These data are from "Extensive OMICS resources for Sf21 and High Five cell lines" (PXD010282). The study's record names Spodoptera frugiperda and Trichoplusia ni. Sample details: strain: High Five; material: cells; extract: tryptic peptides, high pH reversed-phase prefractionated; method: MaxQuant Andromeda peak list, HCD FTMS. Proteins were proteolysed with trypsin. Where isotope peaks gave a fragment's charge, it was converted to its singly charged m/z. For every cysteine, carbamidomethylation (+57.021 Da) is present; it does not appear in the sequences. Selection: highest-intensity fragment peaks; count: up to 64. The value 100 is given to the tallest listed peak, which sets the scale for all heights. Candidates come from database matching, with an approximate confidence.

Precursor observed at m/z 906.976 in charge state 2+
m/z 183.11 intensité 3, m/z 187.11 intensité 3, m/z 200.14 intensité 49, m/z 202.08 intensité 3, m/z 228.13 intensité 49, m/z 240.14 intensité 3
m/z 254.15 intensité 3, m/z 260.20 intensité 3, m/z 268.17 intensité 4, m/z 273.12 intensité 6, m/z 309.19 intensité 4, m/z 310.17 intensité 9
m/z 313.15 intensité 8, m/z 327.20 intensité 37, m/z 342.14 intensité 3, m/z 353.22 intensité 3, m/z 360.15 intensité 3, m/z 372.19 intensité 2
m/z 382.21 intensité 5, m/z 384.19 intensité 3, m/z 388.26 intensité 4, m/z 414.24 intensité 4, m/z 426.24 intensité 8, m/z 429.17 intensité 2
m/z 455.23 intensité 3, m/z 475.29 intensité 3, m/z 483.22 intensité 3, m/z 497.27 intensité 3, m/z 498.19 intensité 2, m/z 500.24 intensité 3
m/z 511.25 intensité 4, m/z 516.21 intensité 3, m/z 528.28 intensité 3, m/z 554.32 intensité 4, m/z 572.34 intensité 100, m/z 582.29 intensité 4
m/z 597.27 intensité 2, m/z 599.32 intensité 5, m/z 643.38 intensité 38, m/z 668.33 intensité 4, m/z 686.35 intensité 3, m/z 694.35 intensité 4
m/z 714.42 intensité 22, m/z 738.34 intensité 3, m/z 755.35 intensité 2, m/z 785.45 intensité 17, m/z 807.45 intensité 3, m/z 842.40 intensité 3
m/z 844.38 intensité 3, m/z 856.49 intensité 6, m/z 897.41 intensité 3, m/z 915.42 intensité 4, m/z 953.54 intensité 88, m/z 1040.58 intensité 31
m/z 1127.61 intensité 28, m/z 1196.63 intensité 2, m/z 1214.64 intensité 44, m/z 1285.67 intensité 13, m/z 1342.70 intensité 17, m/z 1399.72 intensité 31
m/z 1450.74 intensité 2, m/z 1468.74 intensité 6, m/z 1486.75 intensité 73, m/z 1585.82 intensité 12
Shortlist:
1) NLVSGGASSSPAAAAPSGALK: firm, 99%
PTMs: none
Elemental formula: C76H129N23O28
Monoisotopic mass: 1811.9377 Da
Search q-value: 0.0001
Protein: Peroxisomal multifunctional enzyme type 2 (LOC113504311, A0A7E5WQC5)
Location: 590-610
Organism: Trichoplusia ni
Precursor neutral mass: 1811.937 Da
Explained peaks: {"y2": 260.20, "y4": 388.26, "y5": 475.29, "y6": 572.34, "y7": 643.38, "y8": 714.42, "y9": 785.45, "y10": 856.49, "y11": 953.54, "y12": 1040.58, "y13": 1127.61, "y14": 1214.64, "y15": 1285.67, "y16": 1342.70, "y17": 1399.72, "y18": 1486.75, "y19": 1585.82, "b2": 228.13, "b3": 327.20, "b6": 528.28, "b7": 599.32, "b8": 686.35, "y14-H2O": 1196.63, "y18-H2O": 1468.74, "b3-H2O": 309.19, "b3-NH3": 310.17, "b6-NH3": 511.25, "b7-NH3": 582.29, "b10-H2O": 842.40, "a2": 200.14, "int(VS)": 187.11, "int(SGG)": 202.08, "int(PAA)": 240.14, "int(SGGA)": 273.12, "int(APSG)": 313.15, "int(PAAAA)": 382.21, "int(PSGAL)": 426.24}